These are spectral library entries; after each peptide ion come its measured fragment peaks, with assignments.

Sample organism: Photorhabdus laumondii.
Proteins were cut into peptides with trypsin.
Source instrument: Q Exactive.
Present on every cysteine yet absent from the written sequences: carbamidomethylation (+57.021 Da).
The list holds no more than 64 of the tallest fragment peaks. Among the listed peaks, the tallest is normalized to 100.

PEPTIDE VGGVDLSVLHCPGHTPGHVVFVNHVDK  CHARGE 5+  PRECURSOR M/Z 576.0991
201.124	11	LS internal
211.144	11	?
214.119	18	b3
215.103	6	VD internal
229.118	4	DL internal
251.150	5	LH internal
262.140	12	y2
272.124	9	GVD internal
285.192	7	?
292.140	5	PGH internal
298.097	5	HC internal
304.162	6	?
310.213	17	?
316.150	4	DLS internal
329.146	13	GGVD internal
343.163	3	?
361.209	4	y3
372.698	4	?
397.208	7	?
407.266	4	?
414.235	5	?
421.225	100	?
442.229	4	?
498.267	5	y4
526.294	15	?
597.300	9	?
612.311	8	y5
640.802	5	?
665.358	4	y12-H2O^2
673.998	4	?
674.363	17	y12^2
679.667	8	y18^3
690.349	4	?
690.846	4	?
711.377	10	y6
712.362	5	?
717.359	9	y19^3
724.888	5	y13^2
726.330	14	?
744.388	22	?
750.388	4	y20^3
754.857	6	?
773.395	4	?
773.728	7	?
779.397	19	y21^3
793.868	4	?
804.388	5	?
807.864	6	?
811.418	5	?
817.091	7	y22^3
825.396	4	?
841.442	86	?
849.427	6	?
855.433	21	y23^3
858.447	27	y7
861.423	10	?
870.453	15	y16^2
950.469	10	y17^2
954.526	21	?
957.516	25	y8
1019.001	6	y18^2
1051.584	4	?
1056.584	9	y9
1347.721	7	y12
Conf.: very strong, 99%